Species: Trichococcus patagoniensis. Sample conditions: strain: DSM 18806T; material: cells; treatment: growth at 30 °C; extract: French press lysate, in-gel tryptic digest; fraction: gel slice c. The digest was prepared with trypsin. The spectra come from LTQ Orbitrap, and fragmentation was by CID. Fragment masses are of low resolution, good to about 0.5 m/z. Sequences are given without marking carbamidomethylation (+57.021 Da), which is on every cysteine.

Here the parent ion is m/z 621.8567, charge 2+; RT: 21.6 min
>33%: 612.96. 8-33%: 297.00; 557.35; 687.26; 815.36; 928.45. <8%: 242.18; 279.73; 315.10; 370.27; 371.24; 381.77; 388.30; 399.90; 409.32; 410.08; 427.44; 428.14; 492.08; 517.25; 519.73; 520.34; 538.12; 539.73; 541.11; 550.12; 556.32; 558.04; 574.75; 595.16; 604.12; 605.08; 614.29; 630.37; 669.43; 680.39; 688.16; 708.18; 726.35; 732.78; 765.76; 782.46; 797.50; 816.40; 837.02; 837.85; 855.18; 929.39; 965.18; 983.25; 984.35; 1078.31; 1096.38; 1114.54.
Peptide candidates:
#1 EGQLKGIEQLK, near certain, 99%
Calculated monoisotopic mass: 1241.6980 Da; Precursor mass error: +0.7 ppm; Cleavages seen: 8 of 10; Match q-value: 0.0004; Protein match: ATP-dependent 6-phosphofructokinase (pfkA, A0A2T5ILH8); Residues: 80-90; Organism: Trichococcus patagoniensis
Annotation: b3-H2O 297.00; b3 315.10; y3 388.30; b4-H2O 410.08; b4 428.14; y4 517.25; b5 556.32; y10^2 557.35; b6-H2O 595.16; precursor-H2O^2 612.96; y6-H2O 669.43; y6 687.26; y6 iso1 688.16; b7-H2O 708.18; b7 726.35; y7 815.36; y7 iso1 816.40; b8 855.18; y8 928.45; y8 iso1 929.39; b9 983.25; b9 iso1 984.35; b10 1096.38